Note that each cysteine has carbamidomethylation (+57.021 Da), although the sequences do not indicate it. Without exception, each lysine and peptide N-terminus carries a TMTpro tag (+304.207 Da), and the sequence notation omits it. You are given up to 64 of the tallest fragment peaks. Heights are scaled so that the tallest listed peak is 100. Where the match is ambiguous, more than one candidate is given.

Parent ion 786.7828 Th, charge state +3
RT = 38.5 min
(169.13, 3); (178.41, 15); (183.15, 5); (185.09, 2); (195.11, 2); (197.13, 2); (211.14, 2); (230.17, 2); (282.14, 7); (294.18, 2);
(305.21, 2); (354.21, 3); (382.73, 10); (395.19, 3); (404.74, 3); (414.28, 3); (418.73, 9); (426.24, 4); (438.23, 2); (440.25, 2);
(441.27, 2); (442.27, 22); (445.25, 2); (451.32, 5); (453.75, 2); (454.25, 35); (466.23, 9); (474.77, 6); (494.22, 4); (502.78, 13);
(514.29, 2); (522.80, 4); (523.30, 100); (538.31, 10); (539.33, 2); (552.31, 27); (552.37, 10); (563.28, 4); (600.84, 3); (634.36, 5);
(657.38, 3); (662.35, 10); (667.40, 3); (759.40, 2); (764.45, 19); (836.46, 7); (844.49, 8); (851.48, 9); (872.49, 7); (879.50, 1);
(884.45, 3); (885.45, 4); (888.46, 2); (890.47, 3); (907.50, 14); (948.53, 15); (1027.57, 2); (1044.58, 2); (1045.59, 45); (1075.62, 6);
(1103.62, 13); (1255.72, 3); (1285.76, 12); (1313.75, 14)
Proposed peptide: HPPAEAPVPIPPSPDTK
Reliability: high, 99%
Lower-ranked matches: none close
Chemical formula: C96[13C]14H174N22[15N]4O30
Calculated monoisotopic mass: 2357.3240 Da
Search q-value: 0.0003
From protein: Serine/threonine-protein kinase STK11 (STK11, Q15831)
Position in protein: 313-329
Taxon: Homo sapiens
Peak identities:
451.32	y1
552.37	y2
667.40	y3
764.45	y4
382.73	y4 2+
851.48	y5
426.24	y5 2+
948.53	y6
474.77	y6 2+
1045.59	y7
523.30	y7 2+
1255.72	y9
442.27	b1
539.33	b2
354.21	b4 2+
836.46	b5
418.73	b5 2+
907.50	b6
454.25	b6 2+
502.78	b7 2+
1103.62	b8
552.31	b8 2+
600.84	b9 2+
1313.75	b10
657.38	b10 2+
1027.57	y7-H2O
514.29	y7-H2O 2+
445.25	b6-H2O 2+
414.28	a1
879.50	a6
1075.62	a8
1285.76	a10
169.13	PV-CO internal
183.15	PI-CO internal
185.09	PS internal
195.11	PP internal
197.13	PV internal
211.14	PI internal
282.14	PPS internal
294.18	PVP internal
395.19	PPAE internal
466.23	PPAEA internal
494.22	PPSPD internal
563.28	PPAEAP internal
305.21	tag ion

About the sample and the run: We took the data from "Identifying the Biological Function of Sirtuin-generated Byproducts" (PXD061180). In terms of species, the sample is from Homo sapiens. Sample conditions: strain: HCT116; material: cell lysate; extract: soluble fraction after 48-58 °C heat gradient; multiplexed treatments: water control, O-acetyl-ADP-ribose, ADP-ribose, nicotinamide, NAD, AMP (1 mM each). Protease: trypsin. Note that the data were acquired on Orbitrap Fusion Lumos with HCD fragmentation.